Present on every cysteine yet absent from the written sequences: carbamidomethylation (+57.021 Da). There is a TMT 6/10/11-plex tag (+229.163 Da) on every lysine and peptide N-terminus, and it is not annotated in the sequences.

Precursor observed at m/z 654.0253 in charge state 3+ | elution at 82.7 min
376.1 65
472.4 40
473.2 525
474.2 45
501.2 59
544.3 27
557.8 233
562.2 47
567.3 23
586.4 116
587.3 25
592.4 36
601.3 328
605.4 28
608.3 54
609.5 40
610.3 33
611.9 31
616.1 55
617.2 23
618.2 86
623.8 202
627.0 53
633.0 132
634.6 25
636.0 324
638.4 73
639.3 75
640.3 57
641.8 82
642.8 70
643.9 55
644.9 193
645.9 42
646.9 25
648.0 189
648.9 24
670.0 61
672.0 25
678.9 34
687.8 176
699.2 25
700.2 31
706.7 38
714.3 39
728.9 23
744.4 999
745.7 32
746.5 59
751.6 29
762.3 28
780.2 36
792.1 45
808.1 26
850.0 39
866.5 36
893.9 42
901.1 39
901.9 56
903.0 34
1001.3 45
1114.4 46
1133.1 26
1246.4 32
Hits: {"ELWEECGLQLPK": 0.99}
Modifications: only the fixed ones | Elemental formula: C83[13C]8H144N18[15N]2O25S | Error: -0.0 ppm | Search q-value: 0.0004 | Protein match: m7GpppN-mRNA hydrolase NUDT17 (Nudt17, Q9CWD3) | Protein's organism: Mus musculus | Measured neutral mass: 1959.054 Da
Peak labels: {"376.1": "y1 +K", "473.2": "y2 +P", "586.4": "y3 +L", "714.3": "y4 +Q", "1246.4": "b8", "623.8": "b8^2", "687.8": "b9^2 +Q", "744.4": "b10^2 +L", "648.0": "p-H2O^3", "474.2": "y2+i"}

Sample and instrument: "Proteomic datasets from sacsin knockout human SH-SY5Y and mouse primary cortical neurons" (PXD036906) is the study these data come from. Source species: Mus musculus. Proteins were cut into peptides with trypsin. Peptides were fragmented with CID. Fragments were measured at unit resolution, so match them within 0.5 m/z.